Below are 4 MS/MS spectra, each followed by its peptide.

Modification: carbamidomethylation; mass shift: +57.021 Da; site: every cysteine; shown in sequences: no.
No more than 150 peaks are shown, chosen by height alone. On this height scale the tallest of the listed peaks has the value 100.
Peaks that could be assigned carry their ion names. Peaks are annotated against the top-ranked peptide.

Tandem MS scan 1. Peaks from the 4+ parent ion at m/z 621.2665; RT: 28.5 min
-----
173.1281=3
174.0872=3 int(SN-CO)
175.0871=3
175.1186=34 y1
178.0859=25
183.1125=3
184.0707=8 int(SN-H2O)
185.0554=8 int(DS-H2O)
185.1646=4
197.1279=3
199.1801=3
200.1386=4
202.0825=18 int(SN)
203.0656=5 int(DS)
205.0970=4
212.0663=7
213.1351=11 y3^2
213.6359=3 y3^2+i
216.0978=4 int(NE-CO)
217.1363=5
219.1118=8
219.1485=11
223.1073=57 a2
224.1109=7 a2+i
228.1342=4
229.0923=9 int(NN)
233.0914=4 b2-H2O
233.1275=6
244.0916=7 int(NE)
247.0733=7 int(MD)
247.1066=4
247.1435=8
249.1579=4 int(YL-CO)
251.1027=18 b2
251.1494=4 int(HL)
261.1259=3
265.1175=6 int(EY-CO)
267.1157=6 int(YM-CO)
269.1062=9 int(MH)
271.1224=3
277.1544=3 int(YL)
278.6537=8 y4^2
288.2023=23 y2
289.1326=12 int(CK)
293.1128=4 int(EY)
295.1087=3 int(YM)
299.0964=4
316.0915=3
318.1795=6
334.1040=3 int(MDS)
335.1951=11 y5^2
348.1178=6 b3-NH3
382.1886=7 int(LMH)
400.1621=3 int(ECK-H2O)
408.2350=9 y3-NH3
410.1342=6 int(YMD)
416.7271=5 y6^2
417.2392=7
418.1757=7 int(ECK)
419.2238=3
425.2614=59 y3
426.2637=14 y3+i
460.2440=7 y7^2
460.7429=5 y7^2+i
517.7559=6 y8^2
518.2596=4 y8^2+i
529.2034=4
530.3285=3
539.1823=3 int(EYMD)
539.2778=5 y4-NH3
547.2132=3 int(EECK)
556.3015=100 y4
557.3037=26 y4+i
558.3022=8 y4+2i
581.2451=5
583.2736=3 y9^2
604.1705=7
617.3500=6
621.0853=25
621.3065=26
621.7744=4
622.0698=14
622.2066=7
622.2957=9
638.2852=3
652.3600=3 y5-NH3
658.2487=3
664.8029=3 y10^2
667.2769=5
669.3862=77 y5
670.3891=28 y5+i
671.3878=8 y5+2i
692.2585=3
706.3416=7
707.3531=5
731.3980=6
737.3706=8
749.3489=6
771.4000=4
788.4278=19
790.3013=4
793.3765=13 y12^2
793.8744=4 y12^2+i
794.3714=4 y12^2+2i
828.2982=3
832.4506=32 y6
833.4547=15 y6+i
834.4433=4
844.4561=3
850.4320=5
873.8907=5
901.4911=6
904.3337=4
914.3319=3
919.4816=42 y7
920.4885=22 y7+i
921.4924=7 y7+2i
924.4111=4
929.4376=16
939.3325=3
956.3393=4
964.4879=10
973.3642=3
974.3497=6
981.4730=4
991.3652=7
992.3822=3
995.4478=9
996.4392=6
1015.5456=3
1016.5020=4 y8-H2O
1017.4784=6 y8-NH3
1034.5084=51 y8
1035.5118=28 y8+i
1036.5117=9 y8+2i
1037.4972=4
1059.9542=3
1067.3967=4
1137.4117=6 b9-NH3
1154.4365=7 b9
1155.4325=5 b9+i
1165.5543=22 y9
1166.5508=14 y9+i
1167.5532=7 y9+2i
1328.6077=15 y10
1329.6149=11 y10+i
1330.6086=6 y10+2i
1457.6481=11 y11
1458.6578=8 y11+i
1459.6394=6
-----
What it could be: {"YSNNEECKEYMDSYLMHLR": "confident, 99%"}
Monoisotopic mass: 2481.0399 Da
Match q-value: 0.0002
Measured neutral mass: 2481.037 Da
Stretches of unproven order: Y1-S2, N3-C7

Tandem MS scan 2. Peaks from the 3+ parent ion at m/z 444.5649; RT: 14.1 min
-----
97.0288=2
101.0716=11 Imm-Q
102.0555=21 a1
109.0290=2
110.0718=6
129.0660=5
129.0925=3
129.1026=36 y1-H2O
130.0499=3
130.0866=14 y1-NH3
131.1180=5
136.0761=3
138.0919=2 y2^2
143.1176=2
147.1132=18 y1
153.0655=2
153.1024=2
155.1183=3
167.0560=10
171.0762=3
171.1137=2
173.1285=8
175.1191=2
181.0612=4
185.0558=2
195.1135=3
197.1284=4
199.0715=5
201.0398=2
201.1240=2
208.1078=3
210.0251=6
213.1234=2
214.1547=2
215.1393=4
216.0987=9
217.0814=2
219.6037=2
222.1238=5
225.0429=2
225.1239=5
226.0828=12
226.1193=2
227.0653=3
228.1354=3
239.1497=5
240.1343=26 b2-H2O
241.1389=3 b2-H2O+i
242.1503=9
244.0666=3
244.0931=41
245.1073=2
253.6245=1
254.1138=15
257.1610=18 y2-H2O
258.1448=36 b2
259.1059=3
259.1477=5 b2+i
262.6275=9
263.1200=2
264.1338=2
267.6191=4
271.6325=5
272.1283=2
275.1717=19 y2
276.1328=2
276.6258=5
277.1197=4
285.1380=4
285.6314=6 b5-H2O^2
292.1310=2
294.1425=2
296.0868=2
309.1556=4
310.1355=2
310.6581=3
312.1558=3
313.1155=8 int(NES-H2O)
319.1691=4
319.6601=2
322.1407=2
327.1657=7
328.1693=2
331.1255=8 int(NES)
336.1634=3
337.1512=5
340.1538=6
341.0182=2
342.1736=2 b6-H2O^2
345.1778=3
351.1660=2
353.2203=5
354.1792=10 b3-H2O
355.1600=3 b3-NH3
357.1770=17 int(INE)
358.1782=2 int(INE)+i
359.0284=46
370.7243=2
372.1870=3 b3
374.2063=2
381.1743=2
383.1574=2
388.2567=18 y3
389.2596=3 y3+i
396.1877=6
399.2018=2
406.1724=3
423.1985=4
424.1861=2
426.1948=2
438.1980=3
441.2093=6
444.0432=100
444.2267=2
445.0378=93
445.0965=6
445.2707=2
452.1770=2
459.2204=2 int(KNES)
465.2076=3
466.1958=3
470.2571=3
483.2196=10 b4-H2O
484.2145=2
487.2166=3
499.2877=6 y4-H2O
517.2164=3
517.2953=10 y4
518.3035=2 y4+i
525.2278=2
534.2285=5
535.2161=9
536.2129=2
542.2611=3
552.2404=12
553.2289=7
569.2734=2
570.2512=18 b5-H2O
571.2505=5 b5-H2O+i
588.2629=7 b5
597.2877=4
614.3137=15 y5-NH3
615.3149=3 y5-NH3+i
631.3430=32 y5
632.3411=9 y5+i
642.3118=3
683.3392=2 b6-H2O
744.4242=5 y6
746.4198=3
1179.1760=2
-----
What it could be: {"EKNESINELQK": "confident, 99%"}
Monoisotopic mass: 1330.6729 Da
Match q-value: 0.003
Measured neutral mass: 1330.673 Da
Stretches of unproven order: E1-K2, E4-S5

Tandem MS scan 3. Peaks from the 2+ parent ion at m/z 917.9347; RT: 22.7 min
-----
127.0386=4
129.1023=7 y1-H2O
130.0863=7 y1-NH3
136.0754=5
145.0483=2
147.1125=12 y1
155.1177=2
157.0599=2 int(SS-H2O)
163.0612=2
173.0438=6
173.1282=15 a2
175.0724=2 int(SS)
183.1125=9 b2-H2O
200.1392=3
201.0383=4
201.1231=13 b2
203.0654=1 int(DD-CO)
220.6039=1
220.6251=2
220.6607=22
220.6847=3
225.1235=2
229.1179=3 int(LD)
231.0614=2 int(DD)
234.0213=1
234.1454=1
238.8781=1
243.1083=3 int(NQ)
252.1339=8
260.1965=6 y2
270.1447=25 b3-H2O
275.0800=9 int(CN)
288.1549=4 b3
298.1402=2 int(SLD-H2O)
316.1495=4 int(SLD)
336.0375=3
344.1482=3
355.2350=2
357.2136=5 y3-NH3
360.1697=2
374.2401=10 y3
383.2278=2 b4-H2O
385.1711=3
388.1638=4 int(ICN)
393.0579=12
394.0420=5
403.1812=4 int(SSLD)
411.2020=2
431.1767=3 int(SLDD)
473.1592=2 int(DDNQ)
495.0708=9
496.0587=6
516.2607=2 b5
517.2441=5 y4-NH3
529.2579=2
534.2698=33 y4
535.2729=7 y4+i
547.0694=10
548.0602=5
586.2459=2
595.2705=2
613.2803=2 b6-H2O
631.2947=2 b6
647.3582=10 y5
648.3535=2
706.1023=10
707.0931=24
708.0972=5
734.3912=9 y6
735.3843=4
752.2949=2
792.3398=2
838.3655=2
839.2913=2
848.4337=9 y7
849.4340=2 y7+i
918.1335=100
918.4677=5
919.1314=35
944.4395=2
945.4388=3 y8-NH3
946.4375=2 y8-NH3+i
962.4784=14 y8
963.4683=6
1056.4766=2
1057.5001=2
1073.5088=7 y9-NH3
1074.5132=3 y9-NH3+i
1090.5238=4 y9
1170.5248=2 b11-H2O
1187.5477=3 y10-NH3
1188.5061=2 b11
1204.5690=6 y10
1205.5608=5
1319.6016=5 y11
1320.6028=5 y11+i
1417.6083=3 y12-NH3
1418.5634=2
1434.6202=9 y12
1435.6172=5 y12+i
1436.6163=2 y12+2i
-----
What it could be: {"LSSLDDNQNNSICNIK": "confident, 99%"}
Monoisotopic mass: 1833.8527 Da
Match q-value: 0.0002
Protein: Uncharacterized protein (PF3D7_1349500, A0A5K1K9F8)
Residues: 2766-2781
Measured neutral mass: 1833.855 Da
Stretches of unproven order: L1-S2

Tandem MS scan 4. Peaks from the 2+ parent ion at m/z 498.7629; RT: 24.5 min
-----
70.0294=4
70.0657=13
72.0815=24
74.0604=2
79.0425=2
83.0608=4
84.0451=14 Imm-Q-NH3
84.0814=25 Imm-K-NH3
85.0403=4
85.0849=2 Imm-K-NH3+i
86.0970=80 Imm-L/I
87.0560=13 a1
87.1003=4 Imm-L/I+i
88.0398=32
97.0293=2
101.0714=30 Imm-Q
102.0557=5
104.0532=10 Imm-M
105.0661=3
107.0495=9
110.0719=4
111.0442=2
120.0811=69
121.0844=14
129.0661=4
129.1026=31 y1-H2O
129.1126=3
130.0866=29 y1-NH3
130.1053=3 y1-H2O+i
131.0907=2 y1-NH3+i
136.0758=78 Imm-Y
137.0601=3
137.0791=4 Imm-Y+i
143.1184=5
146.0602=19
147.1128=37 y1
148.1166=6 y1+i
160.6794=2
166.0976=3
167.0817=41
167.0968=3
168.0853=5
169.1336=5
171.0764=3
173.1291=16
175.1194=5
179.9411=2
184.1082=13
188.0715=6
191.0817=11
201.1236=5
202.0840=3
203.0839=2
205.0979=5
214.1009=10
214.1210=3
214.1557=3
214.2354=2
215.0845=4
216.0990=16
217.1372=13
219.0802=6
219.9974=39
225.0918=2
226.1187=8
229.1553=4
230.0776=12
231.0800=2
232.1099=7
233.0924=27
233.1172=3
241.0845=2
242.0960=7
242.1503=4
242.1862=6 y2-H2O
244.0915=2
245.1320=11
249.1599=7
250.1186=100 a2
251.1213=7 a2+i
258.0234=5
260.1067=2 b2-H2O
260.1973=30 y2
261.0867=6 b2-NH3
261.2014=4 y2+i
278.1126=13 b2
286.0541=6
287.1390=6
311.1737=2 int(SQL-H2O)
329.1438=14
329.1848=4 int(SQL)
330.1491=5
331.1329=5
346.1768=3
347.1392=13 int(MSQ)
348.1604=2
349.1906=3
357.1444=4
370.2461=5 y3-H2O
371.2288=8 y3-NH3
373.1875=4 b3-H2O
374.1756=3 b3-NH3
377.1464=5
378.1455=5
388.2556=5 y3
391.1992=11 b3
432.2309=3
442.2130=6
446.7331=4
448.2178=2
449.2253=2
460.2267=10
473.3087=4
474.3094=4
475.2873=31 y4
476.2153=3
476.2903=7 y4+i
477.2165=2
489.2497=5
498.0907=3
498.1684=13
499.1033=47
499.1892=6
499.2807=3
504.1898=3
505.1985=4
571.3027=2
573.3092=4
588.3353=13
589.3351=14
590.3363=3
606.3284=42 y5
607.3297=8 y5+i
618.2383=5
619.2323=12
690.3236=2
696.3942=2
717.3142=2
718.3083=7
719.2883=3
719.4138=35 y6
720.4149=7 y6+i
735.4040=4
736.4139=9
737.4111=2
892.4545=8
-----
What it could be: {"NYLMSQLK": "confident, 99%"}
Monoisotopic mass: 995.5110 Da
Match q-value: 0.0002
Protein: 26S proteasome regulatory subunit RPN2, putative (PF3D7_1466300, Q8IKH3)
Residues: 609-616
Measured neutral mass: 995.511 Da
Stretches of unproven order: N1-Y2

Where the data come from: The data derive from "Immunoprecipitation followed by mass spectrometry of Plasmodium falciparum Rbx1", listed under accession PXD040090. The sample derives from Plasmodium falciparum 3D7. Experimental condition: treatment: Myc-Trap immunoprecipitation; extract: anti-Myc immunoprecipitate eluate. Protease: trypsin. Recorded with HCD fragmentation (instrument: Q Exactive HF).